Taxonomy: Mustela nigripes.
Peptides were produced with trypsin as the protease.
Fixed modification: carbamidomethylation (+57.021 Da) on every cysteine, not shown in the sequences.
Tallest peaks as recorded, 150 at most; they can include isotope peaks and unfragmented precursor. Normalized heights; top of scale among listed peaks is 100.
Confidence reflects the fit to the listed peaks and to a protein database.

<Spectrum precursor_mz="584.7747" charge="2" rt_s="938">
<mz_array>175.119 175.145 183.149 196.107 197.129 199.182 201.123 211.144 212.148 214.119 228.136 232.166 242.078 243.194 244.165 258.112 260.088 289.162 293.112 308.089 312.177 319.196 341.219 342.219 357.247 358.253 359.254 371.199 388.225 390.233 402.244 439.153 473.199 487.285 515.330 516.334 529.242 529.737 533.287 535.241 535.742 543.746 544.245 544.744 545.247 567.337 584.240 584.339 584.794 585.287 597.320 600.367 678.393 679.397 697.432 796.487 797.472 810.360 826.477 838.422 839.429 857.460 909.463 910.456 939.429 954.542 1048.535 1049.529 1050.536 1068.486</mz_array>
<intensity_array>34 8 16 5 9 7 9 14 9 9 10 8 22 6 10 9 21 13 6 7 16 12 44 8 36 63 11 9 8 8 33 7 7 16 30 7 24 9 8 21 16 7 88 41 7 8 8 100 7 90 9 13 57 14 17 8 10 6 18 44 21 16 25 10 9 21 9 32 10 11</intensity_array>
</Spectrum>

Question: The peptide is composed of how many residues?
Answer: 10 amino acid residues.

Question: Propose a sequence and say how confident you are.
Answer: GSDACYIINR - high

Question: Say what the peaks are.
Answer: 175.119 (y1); 289.162 (y2); 402.244 (y3); 515.330 (y4); 678.393 (y5); 838.422 (y6); 909.463 (y7); 260.088 (b3); 242.078 (b3-H2O); 341.219 (int(IIN)); 342.219 (int(IIN) isotope); 516.334 (y4 isotope); 679.397 (y5 isotope); 839.429 (y6 isotope)
Apparently also in the isolation window: TNQEIPVNVR/2 at m/z 585.32, with 473.199 (b4); 697.432 (y6); 826.477 (y7); 954.542 (y8)